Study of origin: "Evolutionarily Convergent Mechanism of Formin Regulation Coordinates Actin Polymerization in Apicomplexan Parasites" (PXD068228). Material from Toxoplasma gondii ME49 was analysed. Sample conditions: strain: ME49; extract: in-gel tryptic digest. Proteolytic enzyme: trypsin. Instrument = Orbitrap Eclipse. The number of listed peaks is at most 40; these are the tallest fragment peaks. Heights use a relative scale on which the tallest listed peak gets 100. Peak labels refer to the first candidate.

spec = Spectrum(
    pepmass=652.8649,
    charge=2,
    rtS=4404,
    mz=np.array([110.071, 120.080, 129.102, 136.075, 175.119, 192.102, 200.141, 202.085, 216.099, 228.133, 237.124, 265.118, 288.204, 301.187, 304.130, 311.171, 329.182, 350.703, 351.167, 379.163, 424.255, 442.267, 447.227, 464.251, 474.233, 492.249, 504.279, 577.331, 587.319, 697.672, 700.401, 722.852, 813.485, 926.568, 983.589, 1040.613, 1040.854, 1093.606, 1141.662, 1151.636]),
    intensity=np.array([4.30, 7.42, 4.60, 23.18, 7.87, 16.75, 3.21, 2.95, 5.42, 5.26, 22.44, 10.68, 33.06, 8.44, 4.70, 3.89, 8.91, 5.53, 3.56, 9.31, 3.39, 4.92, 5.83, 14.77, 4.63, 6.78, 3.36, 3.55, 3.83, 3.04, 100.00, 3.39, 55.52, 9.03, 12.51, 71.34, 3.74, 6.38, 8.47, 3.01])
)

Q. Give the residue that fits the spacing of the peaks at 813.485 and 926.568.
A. The observed gap, 113.083, agrees with the residue mass of leucine or isoleucine (L/I), 113.084.

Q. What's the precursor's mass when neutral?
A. With 1.00728 as the proton mass, (m/z − 1.00728) × 2 = 1303.715 Da.

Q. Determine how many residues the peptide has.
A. 12 residues in total.

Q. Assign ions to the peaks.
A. 175.119 y1 +R; 288.204 y2 +I; 504.279 y4 +TD; 700.401 y6 +PV; 350.703 y6++; 813.485 y7 +L; 926.568 y8 +I; 983.589 y9 +G; 1040.613 y10 +G; 1141.662 y11 +T; 265.118 b2 +YT; 379.163 b4 +GG; 492.249 b5 +I; 304.130 b3-H2O; 474.233 b5-H2O; 587.319 b6-H2O; 237.124 a2; 351.167 a4; 464.251 a5; 216.099 int(TGG); 228.133 int(GGI); 329.182 int(TGGI); 136.075 imm(Y)

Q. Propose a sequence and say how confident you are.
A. YTGGILPVTDIR
Posterior probability: 0.99
Could also be: -

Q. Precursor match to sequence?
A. m/z (calc) = 652.8641; error = +1.3 ppm.

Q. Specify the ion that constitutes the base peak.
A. mz=700.401; ion=y6; description=the last 6 residues (PVTDIR), charge 1+

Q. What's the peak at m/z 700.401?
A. The ion y6 gives the peak at m/z 700.401; it corresponds to the last 6 residues (PVTDIR), charge 1+.

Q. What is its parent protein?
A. Peptidase M16 inactive domain-containing protein (TGME49_227948, S8G6E0), residues 844 to 855.